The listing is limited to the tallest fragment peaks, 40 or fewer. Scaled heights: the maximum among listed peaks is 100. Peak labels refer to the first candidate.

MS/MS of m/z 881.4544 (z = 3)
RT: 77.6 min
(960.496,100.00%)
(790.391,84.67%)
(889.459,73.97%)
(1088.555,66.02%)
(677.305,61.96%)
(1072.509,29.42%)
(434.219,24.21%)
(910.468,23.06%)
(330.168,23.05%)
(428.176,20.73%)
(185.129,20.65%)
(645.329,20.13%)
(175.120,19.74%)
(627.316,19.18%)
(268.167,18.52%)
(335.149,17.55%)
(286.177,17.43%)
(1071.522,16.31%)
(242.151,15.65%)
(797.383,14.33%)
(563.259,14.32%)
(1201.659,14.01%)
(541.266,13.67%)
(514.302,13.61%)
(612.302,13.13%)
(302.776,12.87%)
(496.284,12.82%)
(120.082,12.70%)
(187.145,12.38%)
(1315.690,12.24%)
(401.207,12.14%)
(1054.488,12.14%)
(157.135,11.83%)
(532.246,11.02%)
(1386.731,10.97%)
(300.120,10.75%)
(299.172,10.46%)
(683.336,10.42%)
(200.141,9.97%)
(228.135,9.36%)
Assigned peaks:
175.12	y1 +R
335.15	y2 +C[Carbamidomethyl]
434.22	y3 +V
563.26	y4 +E
677.31	y5 +N
790.39	y6 +I
889.46	y7 +V
960.50	y8 +A
1088.56	y9 +Q
1315.69	y11 +NL
1386.73	y12 +A
185.13	b2 +IA
286.18	b3 +T
645.33	b6 +LDM
1072.51	b10
1071.52	y9-NH3
268.17	b3-H2O
496.28	b5-H2O
627.32	b6-H2O
1054.49	b10-H2O
157.14	a2
200.14	internal NL-CO
228.14	internal NL
242.15	internal QL
299.17	internal ANL
300.12	internal PSD
330.17	internal TLD
401.21	internal ATLD
428.18	internal PSDQ
541.27	internal PSDQL
612.30	internal PSDQLA
Suggested sequence: IATLDMPSDQLAANLQAVINEVC[Carbamidomethyl]R (almost certain)
Modifications: carbamidomethylation on C23
Calculated mass: 2641.3204 Da
Precursor error: +7.9 ppm
Source protein: Large ribosomal subunit protein uL1m (Mrpl1, D3ZFE9)
Neutral mass: 2641.341 Da

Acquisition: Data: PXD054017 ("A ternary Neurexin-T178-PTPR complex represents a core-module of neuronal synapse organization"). The study's record names Mus musculus and Rattus norvegicus. The proteins had been digested by trypsin. Fragmented by HCD.